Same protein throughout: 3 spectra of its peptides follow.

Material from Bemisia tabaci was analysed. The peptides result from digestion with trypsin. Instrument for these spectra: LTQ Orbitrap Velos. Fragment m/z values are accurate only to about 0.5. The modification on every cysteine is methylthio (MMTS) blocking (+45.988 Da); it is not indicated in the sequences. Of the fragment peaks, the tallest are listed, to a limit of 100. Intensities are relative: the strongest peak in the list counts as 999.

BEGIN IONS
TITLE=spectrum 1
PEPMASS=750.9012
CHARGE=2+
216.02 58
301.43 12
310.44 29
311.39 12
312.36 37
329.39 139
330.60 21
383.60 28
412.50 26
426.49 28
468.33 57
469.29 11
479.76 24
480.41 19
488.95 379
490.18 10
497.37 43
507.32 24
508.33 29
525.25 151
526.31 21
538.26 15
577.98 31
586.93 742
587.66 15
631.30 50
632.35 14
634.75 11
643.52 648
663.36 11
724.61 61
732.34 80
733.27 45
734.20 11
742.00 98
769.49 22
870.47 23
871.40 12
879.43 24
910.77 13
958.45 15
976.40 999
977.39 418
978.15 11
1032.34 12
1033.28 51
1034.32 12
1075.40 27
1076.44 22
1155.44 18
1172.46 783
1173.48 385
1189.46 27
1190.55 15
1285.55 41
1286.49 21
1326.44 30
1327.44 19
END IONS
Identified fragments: 468.33 -> y4+, 631.30 -> y5+ +Y, 732.34 -> y6+ +T, 879.43 -> y7+ +F, 976.40 -> y8+ +P, 488.95 -> y8++, 1075.40 -> y9+ +V, 1172.46 -> y10+ +P, 586.93 -> y10++, 1285.55 -> y11+ +L, 643.52 -> y11++, 216.02 -> b2+ +SQ, 329.39 -> b3+ +L, 525.25 -> b5+ +PV, 769.49 -> b7+ +PF, 870.47 -> b8+ +T, 1189.46 -> b11+ +YGV, 479.76 -> y8-H2O++, 507.32 -> b5-H2O+, 508.33 -> b5-NH3+, 497.37 -> a5+, 742.00 -> precursor-H2O++, 469.29 -> y4+ M+1, 526.31 -> b5+ M+1, 632.35 -> y5+ M+1, 733.27 -> y6+ M+1, 871.40 -> b8+ M+1, 977.39 -> y8+ M+1, 1076.44 -> y9+ M+1, 1173.48 -> y10+ M+1, 1190.55 -> b11+ M+1, 1286.49 -> y11+ M+1
Candidates, best first:
1. SQLPVPFTYGVHR | very high

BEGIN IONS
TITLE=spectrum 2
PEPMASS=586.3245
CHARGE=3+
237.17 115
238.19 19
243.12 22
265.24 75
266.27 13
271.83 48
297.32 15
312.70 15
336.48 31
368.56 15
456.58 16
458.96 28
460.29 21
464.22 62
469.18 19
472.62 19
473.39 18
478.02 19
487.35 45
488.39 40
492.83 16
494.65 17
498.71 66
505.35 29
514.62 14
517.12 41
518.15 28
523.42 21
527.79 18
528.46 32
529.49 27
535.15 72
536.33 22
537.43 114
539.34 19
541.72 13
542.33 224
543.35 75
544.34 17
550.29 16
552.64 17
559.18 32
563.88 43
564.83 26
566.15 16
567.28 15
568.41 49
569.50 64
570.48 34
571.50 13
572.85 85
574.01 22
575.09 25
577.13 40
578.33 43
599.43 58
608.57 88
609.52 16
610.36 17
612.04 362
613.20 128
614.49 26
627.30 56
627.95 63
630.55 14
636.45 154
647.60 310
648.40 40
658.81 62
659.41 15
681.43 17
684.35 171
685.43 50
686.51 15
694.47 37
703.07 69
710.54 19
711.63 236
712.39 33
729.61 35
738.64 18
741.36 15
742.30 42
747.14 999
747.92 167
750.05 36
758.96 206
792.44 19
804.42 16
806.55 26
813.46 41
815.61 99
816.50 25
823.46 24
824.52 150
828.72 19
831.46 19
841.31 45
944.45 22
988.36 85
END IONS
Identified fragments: 542.33 -> y5+, 684.35 -> y7+ +AA, 612.04 -> y12++, 647.60 -> y13++ +A, 711.63 -> y14++ +Q, 747.14 -> y15++ +A, 535.15 -> b5+, 944.45 -> b9+, 537.43 -> b10++ +E, 572.85 -> b11++ +A, 608.57 -> b12++ +A, 237.17 -> a2+, 536.33 -> b5+ M+1, 543.35 -> y5+ M+1, 685.43 -> y7+ M+1
Candidates, best first:
1. TYAQAPAKIEAAPVQAK | very high

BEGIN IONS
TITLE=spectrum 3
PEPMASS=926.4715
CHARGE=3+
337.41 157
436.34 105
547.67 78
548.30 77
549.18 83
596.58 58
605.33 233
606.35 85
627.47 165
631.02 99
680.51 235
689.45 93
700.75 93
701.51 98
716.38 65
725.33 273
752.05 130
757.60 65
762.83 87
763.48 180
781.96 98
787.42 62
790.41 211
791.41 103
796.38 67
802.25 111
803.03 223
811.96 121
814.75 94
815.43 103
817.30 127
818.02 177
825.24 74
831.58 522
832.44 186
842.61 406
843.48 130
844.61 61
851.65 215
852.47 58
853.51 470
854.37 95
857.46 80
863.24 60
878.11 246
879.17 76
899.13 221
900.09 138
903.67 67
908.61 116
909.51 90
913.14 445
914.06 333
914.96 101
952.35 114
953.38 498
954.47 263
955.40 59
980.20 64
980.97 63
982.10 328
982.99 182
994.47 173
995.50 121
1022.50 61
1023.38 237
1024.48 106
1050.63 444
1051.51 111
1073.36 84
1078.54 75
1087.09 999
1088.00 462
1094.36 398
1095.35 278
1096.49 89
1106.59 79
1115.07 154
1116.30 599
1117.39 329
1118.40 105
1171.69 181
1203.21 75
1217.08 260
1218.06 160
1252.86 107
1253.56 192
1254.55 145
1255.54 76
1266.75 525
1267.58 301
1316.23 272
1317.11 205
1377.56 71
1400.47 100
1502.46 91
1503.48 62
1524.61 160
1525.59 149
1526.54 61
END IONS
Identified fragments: 605.33 -> y5+, 790.41 -> y7+ +GQ, 953.38 -> y8+ +Y, 1116.30 -> y9+ +Y, 1253.56 -> y10+ +H, 627.47 -> y10++, 1400.47 -> y11+ +F, 842.61 -> y14++ +PSV, 878.11 -> y15++ +A, 982.10 -> y17++ +HA, 1050.63 -> y18++ +H, 1115.07 -> y19++ +E, 1171.69 -> y20++ +L, 549.18 -> b5+, 815.43 -> b7+ +EH, 952.35 -> b8+ +H, 1023.38 -> b9+ +A, 1094.36 -> b10+ +A, 547.67 -> b10++, 1377.56 -> b13+ +PSV, 689.45 -> b13++, 1524.61 -> b14+ +F, 762.83 -> b14++, 831.58 -> b15++ +H, 913.14 -> b16++ +Y, 994.47 -> b17++ +Y, 1087.09 -> b19++ +GQ, 1217.08 -> b21++ +PY, 811.96 -> b21+++, 1266.75 -> b22++ +V, 1316.23 -> b23++ +V, 716.38 -> y6-NH3+, 700.75 -> y11++ or y18+++, 606.35 -> y5+ M+1, 791.41 -> y7+ M+1, 954.47 -> y8+ M+1, 1024.48 -> b9+ M+1, 1095.35 -> b10+ M+1, 1117.39 -> y9+ M+1, 1254.55 -> y10+ M+1, 1525.59 -> b14+ M+1
Candidates, best first:
1. (pyro)-QPQVLEHHAAPSVFHYYGQPYVVK | high

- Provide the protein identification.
  Cuticular protein (BEMITA_LOCUS7113, A0A9P0AD16).

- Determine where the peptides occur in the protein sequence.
  TYAQAPAKIEAAPVQAK (62-78), SQLPVPFTYGVHR (108-120), QPQVLEHHAAPSVFHYYGQPYVVK (121-144).

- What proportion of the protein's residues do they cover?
  54/192 residues (28%).